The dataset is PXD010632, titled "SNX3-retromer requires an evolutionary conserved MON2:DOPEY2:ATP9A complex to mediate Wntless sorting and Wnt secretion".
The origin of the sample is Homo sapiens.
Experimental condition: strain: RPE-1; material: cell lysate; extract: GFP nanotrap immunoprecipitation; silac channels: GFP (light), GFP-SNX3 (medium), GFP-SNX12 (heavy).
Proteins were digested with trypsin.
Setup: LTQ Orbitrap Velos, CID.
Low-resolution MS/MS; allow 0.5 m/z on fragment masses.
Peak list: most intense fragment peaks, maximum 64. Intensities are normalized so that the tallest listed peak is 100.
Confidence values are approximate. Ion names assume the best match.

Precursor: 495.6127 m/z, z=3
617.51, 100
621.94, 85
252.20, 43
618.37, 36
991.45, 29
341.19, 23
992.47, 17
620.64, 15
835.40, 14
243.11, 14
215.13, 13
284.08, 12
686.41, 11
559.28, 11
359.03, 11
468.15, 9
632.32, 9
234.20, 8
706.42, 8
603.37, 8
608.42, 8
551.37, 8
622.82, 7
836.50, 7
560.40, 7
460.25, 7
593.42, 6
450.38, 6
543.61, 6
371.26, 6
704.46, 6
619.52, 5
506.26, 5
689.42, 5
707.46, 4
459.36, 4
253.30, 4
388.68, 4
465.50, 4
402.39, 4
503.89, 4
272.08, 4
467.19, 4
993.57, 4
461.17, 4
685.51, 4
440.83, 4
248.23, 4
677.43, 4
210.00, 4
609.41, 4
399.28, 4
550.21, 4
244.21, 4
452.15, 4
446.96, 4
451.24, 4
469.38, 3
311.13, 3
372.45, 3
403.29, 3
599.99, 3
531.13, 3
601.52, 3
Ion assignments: b12^2 617.51, y12^2 621.94, y2 252.20, b2 243.11, a2 215.13, y13^2 686.41, y2-H2O 234.20, a3 272.08, b4 399.28, b9^2 446.96
Suggested sequence: LEGVEGVAHIIDPK[Label:13C(6)15N(2)] 65%
Precursor neutral mass: 1483.816 Da